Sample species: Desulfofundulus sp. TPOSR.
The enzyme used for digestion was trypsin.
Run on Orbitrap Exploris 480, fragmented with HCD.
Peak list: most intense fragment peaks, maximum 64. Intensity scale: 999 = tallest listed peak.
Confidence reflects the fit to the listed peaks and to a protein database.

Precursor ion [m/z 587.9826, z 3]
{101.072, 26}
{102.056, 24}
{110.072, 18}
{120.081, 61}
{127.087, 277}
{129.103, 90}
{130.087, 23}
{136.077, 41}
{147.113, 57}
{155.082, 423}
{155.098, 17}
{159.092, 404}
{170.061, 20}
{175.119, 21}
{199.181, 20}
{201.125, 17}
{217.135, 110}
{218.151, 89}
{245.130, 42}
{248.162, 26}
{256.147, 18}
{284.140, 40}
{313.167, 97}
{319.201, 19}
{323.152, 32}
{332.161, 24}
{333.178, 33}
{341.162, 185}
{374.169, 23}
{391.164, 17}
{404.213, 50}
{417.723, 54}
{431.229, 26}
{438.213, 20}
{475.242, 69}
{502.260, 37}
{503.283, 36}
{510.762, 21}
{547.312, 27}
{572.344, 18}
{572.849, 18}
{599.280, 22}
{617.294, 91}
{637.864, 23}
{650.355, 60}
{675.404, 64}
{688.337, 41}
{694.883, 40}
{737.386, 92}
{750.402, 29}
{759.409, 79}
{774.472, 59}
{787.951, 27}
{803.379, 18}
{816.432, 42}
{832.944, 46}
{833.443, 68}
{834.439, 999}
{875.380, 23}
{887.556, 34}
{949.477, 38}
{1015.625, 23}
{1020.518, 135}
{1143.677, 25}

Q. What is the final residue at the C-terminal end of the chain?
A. Lysine, symbol K.

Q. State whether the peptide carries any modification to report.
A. No, nothing to report.

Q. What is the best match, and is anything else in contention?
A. PFENMGAQLVKEVATK
Conf.: very high, 99%

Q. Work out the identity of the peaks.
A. a2 (217.135), y1-H2O (129.103), y14(2+) (759.409), y15(2+) 13C (833.443), y6 (675.404), imm(F) (120.081), y7 (774.472), y1 (147.113), y15(2+) (832.944), b2 (245.130), y13(2+) (694.883), y8 (887.556), y14-H2O(2+) (750.402), y5 (547.312), y2 (248.162), imm(Q) (101.072), y11 (1143.677), imm(E) (102.056), b3 (374.169), b8 (875.380), y9 (1015.625), y1-NH3 (130.087), y12(2+) (637.864), y3 (319.201), y11(2+) 13C (572.849), y11(2+) (572.344), y4-NH3(2+) (201.125)

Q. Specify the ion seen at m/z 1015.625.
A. Ion: y9. m/z: 1015.625. Corresponds to the last 9 residues (QLVKEVATK), charge 1+.

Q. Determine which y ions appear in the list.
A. y1, y2, y3, y5, y6, y7, y8, y9, y11, y12, y13, y14 and y15.

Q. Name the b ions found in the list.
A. b2, b3 and b8.